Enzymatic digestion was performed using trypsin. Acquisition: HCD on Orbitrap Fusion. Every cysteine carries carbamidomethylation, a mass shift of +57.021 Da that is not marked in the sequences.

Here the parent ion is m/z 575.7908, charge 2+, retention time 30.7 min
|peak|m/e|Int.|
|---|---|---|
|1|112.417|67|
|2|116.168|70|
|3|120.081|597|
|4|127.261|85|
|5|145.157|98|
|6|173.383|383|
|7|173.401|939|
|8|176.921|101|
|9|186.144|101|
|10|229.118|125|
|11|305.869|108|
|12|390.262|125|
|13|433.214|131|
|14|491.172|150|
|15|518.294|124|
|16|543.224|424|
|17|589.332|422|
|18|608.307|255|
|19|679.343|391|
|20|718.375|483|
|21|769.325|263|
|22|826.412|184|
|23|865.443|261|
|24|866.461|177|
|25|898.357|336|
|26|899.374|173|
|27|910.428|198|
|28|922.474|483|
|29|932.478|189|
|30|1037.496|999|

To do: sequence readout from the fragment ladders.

Given a precursor m/z of 575.7908 and a charge of 2+, the neutral mass equals 1149.567 Da.

y ladder as read from the C-terminus, with water plus a proton (19.018) as the base:
y(n) 518.294: +499.276 = an unresolved gap
y(n) 589.332: +71.038 = A
y(n) 718.375: +129.043 = E
y(n) 865.443: +147.068 = F
y(n) 922.474: +57.031 = G
y(n) 1037.496: +115.022 = a mass that would fit D
Going from the last y ion to the whole peptide (MH+): 113.08 = L/I

b series (read from the N-terminus; start 1.007, a proton):
b2 229.118: +228.111 = tentatively D + L/I, or E + V, or M + P, order unknown
b4 433.214: +204.096 = tentatively F + G, order unknown

Putting the steps together: L(115.022 Da)GFEA(499.276 Da). This is not a full sequence. Read L as L or I.

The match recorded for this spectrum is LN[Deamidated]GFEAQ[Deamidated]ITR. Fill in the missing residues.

- N[Deamidated]: calculated 115.027, observed 115.022
- Q[Deamidated]ITR: calculated 499.275, observed 499.276
Total: 1149.567 Da calculated, 1149.567 Da from the precursor.

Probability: 0.99
Interpreted peaks: 120.08 imm. F; 229.12 b2+; 433.21 b4+; 518.29 y4+; 589.33 y5+; 718.38 y6+; 865.44 y7+; 922.47 y8+; 1037.50 y9+